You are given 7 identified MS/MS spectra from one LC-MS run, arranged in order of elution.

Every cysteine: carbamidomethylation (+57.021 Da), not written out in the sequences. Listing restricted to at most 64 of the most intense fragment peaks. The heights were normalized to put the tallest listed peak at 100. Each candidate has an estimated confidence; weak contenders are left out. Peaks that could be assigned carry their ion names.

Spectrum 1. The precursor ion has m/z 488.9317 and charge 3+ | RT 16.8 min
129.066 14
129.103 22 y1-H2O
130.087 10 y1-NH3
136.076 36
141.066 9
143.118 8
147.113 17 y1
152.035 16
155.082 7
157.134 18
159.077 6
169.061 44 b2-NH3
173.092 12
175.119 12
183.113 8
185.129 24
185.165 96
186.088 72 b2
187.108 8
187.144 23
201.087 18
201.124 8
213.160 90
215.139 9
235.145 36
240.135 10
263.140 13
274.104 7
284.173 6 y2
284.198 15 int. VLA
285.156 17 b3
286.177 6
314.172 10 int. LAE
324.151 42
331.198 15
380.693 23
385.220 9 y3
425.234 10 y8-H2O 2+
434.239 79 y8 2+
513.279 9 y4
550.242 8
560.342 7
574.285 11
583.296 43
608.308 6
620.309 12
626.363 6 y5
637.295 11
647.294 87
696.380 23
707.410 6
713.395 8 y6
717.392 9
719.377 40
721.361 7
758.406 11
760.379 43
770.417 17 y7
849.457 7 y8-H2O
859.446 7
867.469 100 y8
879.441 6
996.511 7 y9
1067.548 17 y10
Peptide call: GQVLAEPGSIQTHK (99%)
Error: +0.0 ppm

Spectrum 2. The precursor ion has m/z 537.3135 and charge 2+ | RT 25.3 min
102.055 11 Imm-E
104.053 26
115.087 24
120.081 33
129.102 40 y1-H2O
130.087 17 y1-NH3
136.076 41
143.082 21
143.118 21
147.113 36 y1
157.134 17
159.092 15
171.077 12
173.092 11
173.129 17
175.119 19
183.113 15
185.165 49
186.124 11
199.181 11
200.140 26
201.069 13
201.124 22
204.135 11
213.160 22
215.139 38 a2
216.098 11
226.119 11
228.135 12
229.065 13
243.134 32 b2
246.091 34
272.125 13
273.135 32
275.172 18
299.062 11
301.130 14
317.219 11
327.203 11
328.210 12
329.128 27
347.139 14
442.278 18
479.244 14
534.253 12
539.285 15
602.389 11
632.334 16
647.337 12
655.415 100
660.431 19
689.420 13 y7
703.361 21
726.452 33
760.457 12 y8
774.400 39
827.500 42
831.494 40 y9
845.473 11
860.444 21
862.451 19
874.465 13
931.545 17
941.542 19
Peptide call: LEAAGATVTLK (90%)
Error: -0.4 ppm
Another precursor seems to contribute: MNTAPLQGIK (2+), giving b2 = 246.091; y3 = 317.219; b3 = 347.139; y6 = 655.415; y7 = 726.452; y8 = 827.500; y9 = 941.542

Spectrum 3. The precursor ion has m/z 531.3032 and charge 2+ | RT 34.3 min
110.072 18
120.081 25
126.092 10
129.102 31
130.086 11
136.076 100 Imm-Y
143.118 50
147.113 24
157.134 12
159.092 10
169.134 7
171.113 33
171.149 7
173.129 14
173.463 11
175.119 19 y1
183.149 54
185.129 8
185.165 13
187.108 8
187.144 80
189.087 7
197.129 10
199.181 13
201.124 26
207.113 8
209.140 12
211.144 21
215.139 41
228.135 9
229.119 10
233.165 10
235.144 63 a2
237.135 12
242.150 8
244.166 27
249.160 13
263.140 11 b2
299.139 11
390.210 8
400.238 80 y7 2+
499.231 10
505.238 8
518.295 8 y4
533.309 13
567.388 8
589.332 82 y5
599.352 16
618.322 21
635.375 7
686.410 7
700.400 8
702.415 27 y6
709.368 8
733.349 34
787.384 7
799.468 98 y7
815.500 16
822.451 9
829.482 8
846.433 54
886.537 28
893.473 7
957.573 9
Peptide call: YVPIAETIR (98%)
Error: +0.1 ppm

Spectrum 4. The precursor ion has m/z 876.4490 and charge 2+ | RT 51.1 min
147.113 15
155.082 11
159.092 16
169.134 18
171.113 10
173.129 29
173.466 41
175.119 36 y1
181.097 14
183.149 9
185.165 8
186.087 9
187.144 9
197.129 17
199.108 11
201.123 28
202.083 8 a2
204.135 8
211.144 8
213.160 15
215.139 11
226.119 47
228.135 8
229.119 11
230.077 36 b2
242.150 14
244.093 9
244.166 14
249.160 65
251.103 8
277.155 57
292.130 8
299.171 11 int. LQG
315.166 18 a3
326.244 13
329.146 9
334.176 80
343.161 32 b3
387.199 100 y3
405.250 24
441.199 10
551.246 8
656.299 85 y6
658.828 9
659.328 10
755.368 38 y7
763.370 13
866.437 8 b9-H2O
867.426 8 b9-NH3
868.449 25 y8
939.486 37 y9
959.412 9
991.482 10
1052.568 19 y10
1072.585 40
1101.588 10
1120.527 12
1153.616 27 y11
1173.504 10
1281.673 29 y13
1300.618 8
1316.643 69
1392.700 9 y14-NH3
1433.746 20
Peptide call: NDLQGATLAIVPGDPDR (99%)
Error: -0.9 ppm

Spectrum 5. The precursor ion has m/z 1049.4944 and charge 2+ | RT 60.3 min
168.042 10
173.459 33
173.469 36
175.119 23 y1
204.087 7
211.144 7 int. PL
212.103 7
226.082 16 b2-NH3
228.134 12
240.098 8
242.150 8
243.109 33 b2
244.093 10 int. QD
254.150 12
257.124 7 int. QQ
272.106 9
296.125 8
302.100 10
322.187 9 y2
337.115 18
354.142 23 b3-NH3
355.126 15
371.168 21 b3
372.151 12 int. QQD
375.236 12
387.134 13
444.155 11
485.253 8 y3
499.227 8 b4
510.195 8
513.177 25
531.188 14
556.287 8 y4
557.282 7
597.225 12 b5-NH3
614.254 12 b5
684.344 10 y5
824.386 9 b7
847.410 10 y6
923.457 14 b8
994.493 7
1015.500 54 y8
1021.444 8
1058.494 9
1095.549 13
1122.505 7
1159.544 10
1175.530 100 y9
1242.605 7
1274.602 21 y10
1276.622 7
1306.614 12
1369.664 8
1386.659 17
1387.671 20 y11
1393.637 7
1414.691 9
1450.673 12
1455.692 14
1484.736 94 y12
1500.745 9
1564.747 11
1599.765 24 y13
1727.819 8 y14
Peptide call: NQQQDPLVCPAYQAYFR (99%)
Error: +0.2 ppm

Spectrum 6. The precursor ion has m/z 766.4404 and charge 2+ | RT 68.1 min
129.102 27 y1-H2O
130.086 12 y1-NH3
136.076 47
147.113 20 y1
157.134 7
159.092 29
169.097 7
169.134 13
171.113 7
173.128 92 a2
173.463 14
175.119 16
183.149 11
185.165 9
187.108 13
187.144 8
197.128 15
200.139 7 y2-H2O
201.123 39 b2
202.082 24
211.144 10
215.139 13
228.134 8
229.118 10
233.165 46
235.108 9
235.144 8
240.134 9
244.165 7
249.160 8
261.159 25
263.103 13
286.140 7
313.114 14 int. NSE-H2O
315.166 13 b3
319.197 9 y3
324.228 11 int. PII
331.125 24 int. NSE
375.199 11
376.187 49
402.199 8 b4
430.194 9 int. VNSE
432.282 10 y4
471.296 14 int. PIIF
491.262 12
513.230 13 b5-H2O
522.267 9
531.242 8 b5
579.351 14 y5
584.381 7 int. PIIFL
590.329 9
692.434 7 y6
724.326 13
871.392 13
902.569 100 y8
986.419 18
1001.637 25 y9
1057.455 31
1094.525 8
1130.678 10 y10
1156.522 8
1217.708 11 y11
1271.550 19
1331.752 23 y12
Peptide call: TVNSEVPIIFLTAK (99%)
Error: +0.3 ppm

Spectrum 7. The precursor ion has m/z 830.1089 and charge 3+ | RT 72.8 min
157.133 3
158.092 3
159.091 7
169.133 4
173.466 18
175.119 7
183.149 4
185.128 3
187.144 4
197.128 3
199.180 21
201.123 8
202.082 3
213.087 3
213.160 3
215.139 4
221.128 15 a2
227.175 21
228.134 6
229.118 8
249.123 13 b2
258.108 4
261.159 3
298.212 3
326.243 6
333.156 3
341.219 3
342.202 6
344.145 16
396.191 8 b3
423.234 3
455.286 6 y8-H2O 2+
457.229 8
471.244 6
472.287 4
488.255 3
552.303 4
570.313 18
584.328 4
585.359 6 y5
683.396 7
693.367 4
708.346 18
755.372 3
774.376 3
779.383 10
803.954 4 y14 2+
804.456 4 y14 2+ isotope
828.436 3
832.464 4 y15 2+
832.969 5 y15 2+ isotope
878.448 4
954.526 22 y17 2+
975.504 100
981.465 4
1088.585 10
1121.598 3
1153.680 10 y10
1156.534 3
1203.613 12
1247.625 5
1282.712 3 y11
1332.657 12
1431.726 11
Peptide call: TFFANPFGPVQEPELTKPIIDK (90%)
Error: -0.0 ppm

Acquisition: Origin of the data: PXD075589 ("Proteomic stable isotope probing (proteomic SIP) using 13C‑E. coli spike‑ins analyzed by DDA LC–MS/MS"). Experimental condition: organism: mouse gut microbiome with Escherichia coli spike-in; material: feces peptides spiked with E. coli peptides; treatment: 13C-labeled E. coli peptide spike-in; dose: 2 atom% 13C. Digestion protease: trypsin. Instrument and fragmentation method: Orbitrap Fusion, HCD.